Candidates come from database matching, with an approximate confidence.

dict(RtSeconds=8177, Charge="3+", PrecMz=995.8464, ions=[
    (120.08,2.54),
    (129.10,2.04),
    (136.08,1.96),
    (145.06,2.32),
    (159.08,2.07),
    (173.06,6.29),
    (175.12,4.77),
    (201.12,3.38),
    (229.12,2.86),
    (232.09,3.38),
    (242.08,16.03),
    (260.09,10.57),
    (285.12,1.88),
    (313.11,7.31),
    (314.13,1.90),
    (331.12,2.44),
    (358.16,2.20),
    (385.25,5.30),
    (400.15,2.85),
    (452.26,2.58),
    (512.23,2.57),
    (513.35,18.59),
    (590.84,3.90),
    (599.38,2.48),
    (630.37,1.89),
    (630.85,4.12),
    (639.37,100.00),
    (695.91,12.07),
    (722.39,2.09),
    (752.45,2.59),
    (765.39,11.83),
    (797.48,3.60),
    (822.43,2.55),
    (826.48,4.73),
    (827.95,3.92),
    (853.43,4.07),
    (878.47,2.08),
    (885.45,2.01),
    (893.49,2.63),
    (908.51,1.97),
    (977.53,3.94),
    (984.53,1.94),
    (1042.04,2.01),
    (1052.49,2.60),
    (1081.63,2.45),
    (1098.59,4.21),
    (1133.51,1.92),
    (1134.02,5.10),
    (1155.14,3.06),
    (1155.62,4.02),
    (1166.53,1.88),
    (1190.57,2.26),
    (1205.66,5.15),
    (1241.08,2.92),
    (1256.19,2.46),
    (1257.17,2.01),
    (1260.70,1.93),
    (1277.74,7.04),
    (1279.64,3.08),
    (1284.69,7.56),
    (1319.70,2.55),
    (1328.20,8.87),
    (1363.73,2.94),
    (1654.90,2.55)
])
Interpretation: DGSASGTTLLEALDC[Trioxidation]ILPPTRPTDKPLR
ID confidence: very likely
Close rivals: none
Mods: trioxidation on C15
Calculated monoisotopic mass: 2984.5125 Da
Mass error: +1.6 ppm
Organism: Mus musculus
Precursor neutral mass: 2984.517 Da
Order taken from the database: D1-G2, A12-D14, P19-R21, P22-D24, P26-L27
Fragment ions:
| m/z | ion |
|---|---|
| 175.12 | y1 |
| 385.25 | y3 |
| 513.35 | y4 |
| 826.48 | y7 |
| 590.84 | y10^2 |
| 1277.74 | y11 |
| 639.37 | y11^2 |
| 695.91 | y12^2 |
| 752.45 | y13^2 |
| 1654.90 | y14 |
| 827.95 | y14^2 |
| 977.53 | y17^2 |
| 1042.04 | y18^2 |
| 1098.59 | y19^2 |
| 1155.14 | y20^2 |
| 1205.66 | y21^2 |
| 1256.19 | y22^2 |
| 1284.69 | y23^2 |
| 1328.20 | y24^2 |
| 1363.73 | y25^2 |
| 173.06 | b2 |
| 260.09 | b3 |
| 331.12 | b4 |
| 1260.70 | y11-NH3 |
| 630.37 | y11-H2O^2 |
| 630.85 | y11-NH3^2 |
| 1319.70 | y24-NH3^2 |
| 242.08 | b3-H2O |
| 313.11 | b4-H2O |
| 400.15 | b5-H2O |
| 145.06 | a2 |
| 232.09 | a3 |
| 159.08 | int. SA |
| 201.12 | int. LD-CO |
| 229.12 | int. LD |
| 452.26 | int. PPTR |

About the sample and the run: The sample originates from Mus musculus. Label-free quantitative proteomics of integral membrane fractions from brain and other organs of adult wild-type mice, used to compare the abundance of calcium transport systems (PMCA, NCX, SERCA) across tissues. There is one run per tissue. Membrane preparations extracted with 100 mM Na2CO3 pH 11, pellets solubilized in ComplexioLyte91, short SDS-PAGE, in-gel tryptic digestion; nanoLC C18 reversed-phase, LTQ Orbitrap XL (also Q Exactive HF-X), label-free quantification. Sample conditions: genotype: wild type; material: bladder; extract: integral membrane fraction (carbonate-extracted); time: adult. Protein cleavage by trypsin.